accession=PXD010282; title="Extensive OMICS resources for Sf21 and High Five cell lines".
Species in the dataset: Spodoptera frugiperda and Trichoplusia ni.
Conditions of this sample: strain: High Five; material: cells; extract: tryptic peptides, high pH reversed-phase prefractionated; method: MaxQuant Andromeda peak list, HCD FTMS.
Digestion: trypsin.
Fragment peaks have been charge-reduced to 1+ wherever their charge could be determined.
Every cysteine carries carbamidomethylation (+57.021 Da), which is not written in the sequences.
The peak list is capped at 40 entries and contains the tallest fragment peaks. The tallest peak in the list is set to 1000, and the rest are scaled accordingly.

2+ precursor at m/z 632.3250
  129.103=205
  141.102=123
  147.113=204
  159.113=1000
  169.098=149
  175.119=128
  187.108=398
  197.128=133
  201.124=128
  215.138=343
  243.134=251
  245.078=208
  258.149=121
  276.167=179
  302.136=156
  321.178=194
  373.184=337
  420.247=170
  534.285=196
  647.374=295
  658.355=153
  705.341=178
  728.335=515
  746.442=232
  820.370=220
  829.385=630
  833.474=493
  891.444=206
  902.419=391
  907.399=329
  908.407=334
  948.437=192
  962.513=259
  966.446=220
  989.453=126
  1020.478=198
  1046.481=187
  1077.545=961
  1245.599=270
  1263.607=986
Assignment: SVDESVLNVSSK (confidence 0.99)
PTMs: none
Chemical formula: C52H90N14O22
Monoisotopic mass: 1262.6354 Da
Error: +0.0 ppm
Matched intensity: 41%
Bond coverage: 9 of 11
Order not shown by the fragments: S1-V2
Peak assignments: y1-H2O = 129.103, y1 = 147.113, a2 = 159.113, b2-H2O = 169.098, b2 = 187.108, b3 = 302.136, y3 = 321.178, y4 = 420.247, y5 = 534.285, y6 = 647.374, y7 = 746.442, y8 = 833.474, y9 = 962.513, y10 = 1077.545